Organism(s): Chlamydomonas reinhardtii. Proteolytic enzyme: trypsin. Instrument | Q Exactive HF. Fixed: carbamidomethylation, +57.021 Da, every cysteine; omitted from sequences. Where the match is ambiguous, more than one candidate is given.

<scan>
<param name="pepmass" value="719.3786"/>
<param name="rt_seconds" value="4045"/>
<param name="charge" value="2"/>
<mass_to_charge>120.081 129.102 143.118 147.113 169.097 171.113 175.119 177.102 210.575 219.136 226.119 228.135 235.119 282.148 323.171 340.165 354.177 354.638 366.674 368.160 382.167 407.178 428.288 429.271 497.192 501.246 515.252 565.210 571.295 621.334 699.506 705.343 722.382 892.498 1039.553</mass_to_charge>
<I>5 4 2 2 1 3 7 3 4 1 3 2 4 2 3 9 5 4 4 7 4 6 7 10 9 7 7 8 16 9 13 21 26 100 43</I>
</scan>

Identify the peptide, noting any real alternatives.
LGGGNFGITFEGLR [very strong]

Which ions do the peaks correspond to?
120.081 [immonium F]; 143.118 [a_2]; 171.113 [b_2]; 175.119 [y_1]; 228.135 [b_3]; 382.167 [b_5-17]; 621.334 [y_5]; 722.382 [y_6]; 892.498 [y_8]; 1039.553 [y_9]

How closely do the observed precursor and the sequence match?
The error is +1.0 ppm, given a calculated m/z of 719.3779.

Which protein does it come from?
Protein kinase (STL1, Q84V17), residues 145 to 158; it is shared, with other genes numbering 1.

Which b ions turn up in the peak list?
b2 and b3.